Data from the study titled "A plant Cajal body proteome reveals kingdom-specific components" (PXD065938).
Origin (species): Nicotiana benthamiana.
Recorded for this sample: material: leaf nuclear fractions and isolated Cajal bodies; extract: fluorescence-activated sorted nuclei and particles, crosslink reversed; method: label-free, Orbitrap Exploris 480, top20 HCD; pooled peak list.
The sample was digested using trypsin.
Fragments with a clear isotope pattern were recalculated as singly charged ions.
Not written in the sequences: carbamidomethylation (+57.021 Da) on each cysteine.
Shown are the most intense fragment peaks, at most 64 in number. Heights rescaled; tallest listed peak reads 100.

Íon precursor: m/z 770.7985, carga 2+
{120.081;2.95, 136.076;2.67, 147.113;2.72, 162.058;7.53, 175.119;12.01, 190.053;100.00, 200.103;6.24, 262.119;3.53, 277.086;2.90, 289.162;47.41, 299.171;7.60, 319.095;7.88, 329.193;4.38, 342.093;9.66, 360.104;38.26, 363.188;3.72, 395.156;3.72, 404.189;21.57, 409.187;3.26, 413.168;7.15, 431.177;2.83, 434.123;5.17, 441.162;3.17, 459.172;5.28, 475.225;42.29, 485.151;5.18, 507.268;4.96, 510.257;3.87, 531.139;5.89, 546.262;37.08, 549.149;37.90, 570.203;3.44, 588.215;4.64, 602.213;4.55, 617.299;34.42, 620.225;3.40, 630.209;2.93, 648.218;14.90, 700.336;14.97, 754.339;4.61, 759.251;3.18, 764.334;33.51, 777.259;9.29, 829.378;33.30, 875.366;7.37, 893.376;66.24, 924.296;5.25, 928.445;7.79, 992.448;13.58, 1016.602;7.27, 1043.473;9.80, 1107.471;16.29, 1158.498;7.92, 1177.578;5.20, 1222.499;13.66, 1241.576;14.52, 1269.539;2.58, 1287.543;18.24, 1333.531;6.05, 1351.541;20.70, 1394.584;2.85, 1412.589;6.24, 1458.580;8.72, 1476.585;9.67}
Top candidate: [+42.0106]-M[+15.9949]EDDVEM[+15.9949]AAADNR - 99%
Modifications: acetylation on the N-terminus, oxidation on M1 and oxidation on M7
Chemical formula: C58H93N17O28S2
Monoisotopic mass: 1539.5817 Da
Share of listed intensity explained: 84%
Bonds covered: 12 of 12
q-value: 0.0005
From protein: Polyadenylate-binding protein 2-like (LOC104212623, A0A1U7VD59)
Order not shown by the fragments: none
Fragment ions: 175.119 y1, 289.162 y2, 404.189 y3, 475.225 y4, 546.262 y5, 617.299 y6, 764.334 y7, 893.376 y8, 992.448 y9, 1107.471 y10, 1222.499 y11, 1351.541 y12, 190.053 b1, 319.095 b2, 434.123 b3, 549.149 b4, 648.218 b5, 777.259 b6, 924.296 b7, 700.336 y7-CH4SO, 829.378 y8-CH4SO, 875.366 y8-H2O, 928.445 y9-CH4SO, 1043.473 y10-CH4SO, 1158.498 y11-CH4SO, 1287.543 y12-CH4SO, 1333.531 y12-H2O, 485.151 b4-CH4SO, 531.139 b4-H2O, 630.209 b5-H2O, 759.251 b6-H2O, 162.058 a1, 620.225 a5, 277.086 int(EM[+15.9949]), 342.093 int(EDD-H2O), 360.104 int(EDD), 459.172 int(EDDV)